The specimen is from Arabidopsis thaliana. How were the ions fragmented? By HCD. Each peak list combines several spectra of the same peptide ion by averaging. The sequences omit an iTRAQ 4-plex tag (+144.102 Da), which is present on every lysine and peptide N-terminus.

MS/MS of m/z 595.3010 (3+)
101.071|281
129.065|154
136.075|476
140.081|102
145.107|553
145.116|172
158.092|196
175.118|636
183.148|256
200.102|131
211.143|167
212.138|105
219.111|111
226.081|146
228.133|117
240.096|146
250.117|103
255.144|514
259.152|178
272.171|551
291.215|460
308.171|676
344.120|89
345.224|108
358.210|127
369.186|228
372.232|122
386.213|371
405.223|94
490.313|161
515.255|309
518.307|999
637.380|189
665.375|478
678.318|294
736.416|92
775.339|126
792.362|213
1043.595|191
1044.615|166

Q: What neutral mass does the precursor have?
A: 1782.881 Da, from (m/z − 1.00728) × 3.

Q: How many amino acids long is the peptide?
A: 13 residues.

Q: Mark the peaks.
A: y1 (175.118) | y2 (272.171) | y3 (386.213) | y4 (515.255) | y5 (678.318) | y6 (792.362) | b1 (308.171) | b2 (405.223) | b3 (518.307) | b4 (665.375) | b5 (736.416) | y1-NH3 (158.092) | y2-NH3 (255.144) | y3-NH3 (369.186) | y6-NH3 (775.339) | a3 (490.313) | a4 (637.380) | int. PI-CO (183.148) | int. AQ (200.102) | int. PI (211.143) | int. FA (219.111) | int. PIF (358.210) | Q immonium (101.071) | Y immonium (136.075) | intact tag (145.107)

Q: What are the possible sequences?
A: YPIFAQQNYENPR
Conf.: 0.99

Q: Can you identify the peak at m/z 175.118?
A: m/z 175.118 is assigned as y1, that is, the last residue (R), charge 1+.